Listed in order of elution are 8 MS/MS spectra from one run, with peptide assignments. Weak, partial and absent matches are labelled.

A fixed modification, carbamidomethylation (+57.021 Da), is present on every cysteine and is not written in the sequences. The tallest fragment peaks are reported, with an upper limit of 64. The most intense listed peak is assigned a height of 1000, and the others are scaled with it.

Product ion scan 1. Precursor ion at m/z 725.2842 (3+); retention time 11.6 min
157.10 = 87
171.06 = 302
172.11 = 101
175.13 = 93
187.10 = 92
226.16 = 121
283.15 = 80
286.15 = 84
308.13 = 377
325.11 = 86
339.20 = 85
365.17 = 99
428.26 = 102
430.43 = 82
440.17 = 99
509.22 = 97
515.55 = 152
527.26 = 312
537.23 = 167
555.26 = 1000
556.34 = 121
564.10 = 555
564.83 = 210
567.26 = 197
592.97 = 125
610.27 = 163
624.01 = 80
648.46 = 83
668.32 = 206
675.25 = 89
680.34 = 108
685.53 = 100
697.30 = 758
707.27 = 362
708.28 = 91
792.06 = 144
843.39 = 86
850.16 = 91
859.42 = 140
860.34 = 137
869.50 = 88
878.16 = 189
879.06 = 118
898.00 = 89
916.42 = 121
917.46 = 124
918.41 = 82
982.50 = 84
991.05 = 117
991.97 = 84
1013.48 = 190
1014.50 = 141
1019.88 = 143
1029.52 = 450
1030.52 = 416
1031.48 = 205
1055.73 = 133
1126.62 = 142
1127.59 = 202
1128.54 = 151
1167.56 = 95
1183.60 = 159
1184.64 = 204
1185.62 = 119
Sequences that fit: none found

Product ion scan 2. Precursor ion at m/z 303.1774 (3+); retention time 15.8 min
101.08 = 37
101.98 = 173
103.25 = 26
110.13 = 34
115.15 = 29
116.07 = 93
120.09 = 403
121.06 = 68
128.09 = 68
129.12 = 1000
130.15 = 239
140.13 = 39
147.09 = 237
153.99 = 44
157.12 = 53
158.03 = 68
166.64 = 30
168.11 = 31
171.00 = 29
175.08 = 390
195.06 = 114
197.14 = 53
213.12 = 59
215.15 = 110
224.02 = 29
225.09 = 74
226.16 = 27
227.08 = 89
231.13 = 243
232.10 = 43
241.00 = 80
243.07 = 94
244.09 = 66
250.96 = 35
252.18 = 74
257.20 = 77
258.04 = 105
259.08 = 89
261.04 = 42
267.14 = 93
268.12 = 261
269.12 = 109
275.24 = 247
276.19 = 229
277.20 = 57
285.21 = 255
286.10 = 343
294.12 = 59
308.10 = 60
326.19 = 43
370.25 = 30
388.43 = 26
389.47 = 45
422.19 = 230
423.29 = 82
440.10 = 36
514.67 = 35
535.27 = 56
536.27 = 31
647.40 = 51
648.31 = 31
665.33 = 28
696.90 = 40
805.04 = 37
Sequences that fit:
1. EEYLLLK - 0.65
Interpreted peaks: 101.98 is a1 | 129.12 is y1-H2O | 147.09 is y1 | 231.13 is a2 | 243.07 is y2-NH3 | 268.12 is b4++ | 422.19 is b3 | 423.29 is b3 13C | 535.27 is b4

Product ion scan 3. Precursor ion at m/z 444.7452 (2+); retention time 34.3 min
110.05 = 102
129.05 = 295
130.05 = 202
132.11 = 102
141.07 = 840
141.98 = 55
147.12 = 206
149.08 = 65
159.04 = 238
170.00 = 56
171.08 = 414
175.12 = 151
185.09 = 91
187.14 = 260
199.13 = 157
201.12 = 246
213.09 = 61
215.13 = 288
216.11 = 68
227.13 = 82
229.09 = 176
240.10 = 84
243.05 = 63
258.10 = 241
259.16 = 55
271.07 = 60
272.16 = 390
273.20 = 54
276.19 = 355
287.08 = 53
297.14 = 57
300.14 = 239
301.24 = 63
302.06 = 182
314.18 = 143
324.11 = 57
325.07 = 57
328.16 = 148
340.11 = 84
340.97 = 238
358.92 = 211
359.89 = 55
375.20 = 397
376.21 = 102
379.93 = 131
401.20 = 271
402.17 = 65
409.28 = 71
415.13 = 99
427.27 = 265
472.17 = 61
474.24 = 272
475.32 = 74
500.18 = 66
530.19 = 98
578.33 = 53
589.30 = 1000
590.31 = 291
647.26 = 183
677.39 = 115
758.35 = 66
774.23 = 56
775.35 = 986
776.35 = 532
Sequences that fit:
1. IWDVVEK - 0.95
Interpreted peaks: 129.05 is y1-H2O | 147.12 is y1 | 159.04 is imm W | 258.10 is y2-H2O | 272.16 is a2 | 276.19 is y2 | 300.14 is b2 | 375.20 is y3 | 376.21 is y3 13C | 415.13 is b3 | 474.24 is y4 | 475.32 is y4 13C | 589.30 is y5 | 590.31 is y5 13C | 758.35 is y6-NH3 | 775.35 is y6 | 776.35 is y6 13C

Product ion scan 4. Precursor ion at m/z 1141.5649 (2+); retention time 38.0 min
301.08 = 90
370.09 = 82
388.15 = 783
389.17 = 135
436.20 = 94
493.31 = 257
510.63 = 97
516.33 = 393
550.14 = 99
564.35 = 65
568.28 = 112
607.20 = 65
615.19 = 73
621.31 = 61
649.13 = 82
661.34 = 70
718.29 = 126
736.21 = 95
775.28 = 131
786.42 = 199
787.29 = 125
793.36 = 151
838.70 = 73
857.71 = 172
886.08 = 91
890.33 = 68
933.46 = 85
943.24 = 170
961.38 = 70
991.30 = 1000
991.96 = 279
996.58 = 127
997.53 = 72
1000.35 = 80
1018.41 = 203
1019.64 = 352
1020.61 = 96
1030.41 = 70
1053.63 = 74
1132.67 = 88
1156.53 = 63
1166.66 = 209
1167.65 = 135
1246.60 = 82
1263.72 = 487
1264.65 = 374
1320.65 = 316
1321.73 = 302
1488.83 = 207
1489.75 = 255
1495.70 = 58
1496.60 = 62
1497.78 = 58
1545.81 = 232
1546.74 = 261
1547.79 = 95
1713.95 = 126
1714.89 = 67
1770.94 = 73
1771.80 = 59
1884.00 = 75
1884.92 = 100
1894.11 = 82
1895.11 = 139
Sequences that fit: no confident match

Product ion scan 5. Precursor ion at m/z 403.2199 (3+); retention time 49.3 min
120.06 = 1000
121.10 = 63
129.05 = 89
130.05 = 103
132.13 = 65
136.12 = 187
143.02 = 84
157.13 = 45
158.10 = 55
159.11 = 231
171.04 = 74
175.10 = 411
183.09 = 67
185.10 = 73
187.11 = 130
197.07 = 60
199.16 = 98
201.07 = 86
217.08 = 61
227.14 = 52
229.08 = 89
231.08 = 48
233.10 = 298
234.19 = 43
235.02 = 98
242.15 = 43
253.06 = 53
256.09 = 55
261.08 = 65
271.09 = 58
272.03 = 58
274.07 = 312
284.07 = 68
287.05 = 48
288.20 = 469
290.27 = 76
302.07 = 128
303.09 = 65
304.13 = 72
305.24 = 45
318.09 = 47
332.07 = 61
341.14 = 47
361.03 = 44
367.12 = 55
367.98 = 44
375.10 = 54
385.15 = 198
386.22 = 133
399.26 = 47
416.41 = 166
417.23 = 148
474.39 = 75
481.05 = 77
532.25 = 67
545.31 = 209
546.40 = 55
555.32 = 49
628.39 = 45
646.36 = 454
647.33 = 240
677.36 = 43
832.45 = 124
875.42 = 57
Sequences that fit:
1. FLDWTELKR - 0.98
Interpreted peaks: 120.06 is imm F | 157.13 is y1-H2O | 158.10 is y1-NH3 | 159.11 is imm W | 175.10 is y1 | 233.10 is a2 | 261.08 is b2 | 399.26 is y3-NH3 | 416.41 is y3 | 474.39 is y7++ | 545.31 is y4 | 546.40 is y4 13C | 628.39 is y5-H2O | 646.36 is y5 | 647.33 is y5 13C | 832.45 is y6

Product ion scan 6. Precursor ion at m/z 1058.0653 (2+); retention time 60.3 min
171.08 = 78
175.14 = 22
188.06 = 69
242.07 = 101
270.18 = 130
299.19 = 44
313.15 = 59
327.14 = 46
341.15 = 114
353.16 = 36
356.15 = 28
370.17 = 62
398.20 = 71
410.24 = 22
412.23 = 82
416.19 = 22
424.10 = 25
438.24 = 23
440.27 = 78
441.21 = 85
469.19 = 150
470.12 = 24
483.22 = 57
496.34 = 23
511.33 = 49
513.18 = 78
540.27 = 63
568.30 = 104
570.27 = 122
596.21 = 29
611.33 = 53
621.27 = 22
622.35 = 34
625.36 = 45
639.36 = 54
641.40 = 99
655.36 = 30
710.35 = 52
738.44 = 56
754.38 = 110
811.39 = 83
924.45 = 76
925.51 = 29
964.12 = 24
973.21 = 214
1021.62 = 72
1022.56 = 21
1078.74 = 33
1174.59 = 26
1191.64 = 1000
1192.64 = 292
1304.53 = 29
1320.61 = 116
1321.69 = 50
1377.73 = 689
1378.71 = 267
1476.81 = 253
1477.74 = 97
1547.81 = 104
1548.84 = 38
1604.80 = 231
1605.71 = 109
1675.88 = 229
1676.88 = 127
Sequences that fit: none found

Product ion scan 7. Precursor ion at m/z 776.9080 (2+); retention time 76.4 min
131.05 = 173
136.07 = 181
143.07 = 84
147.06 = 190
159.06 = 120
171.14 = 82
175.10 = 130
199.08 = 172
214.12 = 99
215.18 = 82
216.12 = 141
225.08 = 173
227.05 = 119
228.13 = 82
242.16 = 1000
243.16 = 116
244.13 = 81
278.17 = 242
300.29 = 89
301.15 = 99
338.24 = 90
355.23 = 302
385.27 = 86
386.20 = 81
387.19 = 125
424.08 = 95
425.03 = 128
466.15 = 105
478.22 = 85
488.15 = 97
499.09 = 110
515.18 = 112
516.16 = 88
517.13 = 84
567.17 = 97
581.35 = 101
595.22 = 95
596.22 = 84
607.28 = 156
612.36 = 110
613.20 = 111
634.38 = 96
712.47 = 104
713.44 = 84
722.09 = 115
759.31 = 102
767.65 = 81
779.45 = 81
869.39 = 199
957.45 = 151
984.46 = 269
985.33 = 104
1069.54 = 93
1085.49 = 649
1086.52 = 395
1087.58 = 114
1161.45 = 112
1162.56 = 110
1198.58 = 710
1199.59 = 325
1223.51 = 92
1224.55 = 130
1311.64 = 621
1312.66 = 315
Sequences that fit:
1. LQIITDFDMTLSR - 0.99
Interpreted peaks: 175.10 is y1 | 214.12 is a2 | 225.08 is b2-NH3 | 242.16 is b2 | 338.24 is b3-NH3 | 355.23 is b3 | 607.28 is y5 | 869.39 is y7 | 984.46 is y8 | 985.33 is y8 13C | 1085.49 is y9 | 1086.52 is y9 13C | 1198.58 is y10 | 1199.59 is y10 13C | 1311.64 is y11 | 1312.66 is y11 13C

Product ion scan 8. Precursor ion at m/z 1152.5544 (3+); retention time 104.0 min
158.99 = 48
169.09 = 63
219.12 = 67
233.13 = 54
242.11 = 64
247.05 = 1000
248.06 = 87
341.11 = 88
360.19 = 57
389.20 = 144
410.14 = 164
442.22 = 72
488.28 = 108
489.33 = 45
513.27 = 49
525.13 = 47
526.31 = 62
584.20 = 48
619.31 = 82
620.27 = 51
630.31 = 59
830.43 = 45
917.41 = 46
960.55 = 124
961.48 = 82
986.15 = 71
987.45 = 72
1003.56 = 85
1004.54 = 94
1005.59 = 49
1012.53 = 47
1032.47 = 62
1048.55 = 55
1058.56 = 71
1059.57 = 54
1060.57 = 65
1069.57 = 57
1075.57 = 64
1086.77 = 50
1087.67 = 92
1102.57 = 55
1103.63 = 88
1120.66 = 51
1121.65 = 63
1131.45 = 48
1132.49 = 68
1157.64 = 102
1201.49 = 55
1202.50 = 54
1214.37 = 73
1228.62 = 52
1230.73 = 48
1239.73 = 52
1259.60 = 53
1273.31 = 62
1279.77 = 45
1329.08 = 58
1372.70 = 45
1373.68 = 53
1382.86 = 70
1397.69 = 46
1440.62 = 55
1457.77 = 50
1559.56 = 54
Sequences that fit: no reliable match

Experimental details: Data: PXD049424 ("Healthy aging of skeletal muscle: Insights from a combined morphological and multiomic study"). This sample is of Homo sapiens origin. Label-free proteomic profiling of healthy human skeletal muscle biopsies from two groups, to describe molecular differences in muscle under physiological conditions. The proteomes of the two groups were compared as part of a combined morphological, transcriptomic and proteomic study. Protease used: trypsin. These are HCD spectra acquired on Orbitrap Fusion Lumos. The fragment scans are low resolution (about ±0.5 m/z).